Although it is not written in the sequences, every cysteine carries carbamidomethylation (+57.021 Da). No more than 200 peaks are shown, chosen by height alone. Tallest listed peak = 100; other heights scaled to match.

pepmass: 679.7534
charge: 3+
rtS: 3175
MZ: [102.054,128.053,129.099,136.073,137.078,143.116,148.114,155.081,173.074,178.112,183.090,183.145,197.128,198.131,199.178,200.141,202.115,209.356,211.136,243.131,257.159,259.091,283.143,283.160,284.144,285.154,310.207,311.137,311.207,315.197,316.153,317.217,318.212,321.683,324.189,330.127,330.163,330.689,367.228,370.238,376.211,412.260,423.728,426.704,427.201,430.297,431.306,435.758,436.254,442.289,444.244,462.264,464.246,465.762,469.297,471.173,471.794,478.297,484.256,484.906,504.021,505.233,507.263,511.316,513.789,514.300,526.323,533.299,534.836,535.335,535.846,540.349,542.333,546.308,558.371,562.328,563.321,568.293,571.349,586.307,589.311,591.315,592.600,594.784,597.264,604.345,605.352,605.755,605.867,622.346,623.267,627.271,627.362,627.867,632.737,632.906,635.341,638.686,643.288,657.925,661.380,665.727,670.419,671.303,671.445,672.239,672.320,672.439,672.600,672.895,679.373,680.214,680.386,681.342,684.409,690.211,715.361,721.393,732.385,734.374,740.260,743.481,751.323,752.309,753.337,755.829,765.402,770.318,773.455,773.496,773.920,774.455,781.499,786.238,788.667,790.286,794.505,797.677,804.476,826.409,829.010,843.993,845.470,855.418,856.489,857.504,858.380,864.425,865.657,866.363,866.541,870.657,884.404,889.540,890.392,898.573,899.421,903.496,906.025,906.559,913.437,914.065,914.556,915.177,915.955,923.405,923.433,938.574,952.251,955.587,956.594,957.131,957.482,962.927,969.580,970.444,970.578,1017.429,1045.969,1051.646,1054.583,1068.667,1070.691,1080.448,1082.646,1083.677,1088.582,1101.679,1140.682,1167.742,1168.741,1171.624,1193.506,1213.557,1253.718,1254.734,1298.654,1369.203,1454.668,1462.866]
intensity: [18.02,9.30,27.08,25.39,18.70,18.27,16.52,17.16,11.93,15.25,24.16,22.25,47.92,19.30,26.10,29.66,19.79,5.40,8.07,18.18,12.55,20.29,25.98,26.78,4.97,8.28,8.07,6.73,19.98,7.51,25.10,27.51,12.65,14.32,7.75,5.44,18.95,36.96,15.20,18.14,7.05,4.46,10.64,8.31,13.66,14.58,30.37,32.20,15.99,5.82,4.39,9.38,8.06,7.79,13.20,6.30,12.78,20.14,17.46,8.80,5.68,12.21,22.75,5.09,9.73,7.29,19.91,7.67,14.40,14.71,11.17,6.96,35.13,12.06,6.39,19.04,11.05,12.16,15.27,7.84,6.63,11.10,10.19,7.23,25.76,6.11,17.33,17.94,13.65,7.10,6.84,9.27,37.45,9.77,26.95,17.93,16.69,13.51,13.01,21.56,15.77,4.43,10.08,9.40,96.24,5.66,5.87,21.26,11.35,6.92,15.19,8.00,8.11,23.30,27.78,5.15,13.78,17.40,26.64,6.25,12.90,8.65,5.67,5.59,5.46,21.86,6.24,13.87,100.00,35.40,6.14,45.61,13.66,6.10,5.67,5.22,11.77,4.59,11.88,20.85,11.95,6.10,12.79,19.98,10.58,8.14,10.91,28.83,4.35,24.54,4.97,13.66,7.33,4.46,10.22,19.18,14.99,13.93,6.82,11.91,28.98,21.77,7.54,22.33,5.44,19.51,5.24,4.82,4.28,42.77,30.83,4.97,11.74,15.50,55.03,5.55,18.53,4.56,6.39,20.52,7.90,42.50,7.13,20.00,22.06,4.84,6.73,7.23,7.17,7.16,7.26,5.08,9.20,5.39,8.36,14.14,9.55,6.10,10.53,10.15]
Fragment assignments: y_3 +GIK (317.217), y_4 +I (430.297), y_6 +LQ (671.445), y_8 +NI (898.573), y_9 +G (955.587), y_9(2+) (478.297), y_10 +I (1068.667), y_10(2+) (534.836), y_11 +V (1167.742), y_12(2+) +P (632.906), y_18(2+) (914.065), b_5 (462.264), b_6 +T (563.321), b_8 +PL (773.455), b_10 +PV (969.580), b_11 +I (1082.646), b_13 +GN (1253.718), y_9-17 (938.574), y_10-17 (1051.646), y_10-17(2+) (526.323), b_15-17 (1462.866), a_2 (183.145), int. IGN (285.154), y_10(2+) iso1 (535.335), b_8 iso1 (774.455), y_9 iso1 (956.594), b_10 iso1 (970.578), y_11 iso1 (1168.741)
Putative peptide: LPPGPTPLPVIGNILQIGIK 90%
Mods: none
Mass error: -0.7 ppm
Explained intensity: 24%
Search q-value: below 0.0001
Protein match: Cytochrome P450 2C9 (CYP2C9, P11712)
Neutral mass: 2036.238 Da
Residues the ladder does not order: L1-P2, P3-P5, P7-L8, L15-Q16, G18-K20

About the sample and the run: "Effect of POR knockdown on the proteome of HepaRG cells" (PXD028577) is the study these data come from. The analysed material came from Homo sapiens. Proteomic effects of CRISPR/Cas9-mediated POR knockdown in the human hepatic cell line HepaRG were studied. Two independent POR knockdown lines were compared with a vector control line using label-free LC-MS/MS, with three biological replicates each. Experimental condition: strain: HepaRG; material: differentiated HepaRG cells; genotype: vector control. Proteolysis: trypsin. What were the spectra measured on? 6550 iFunnel Q-TOF LC/MS.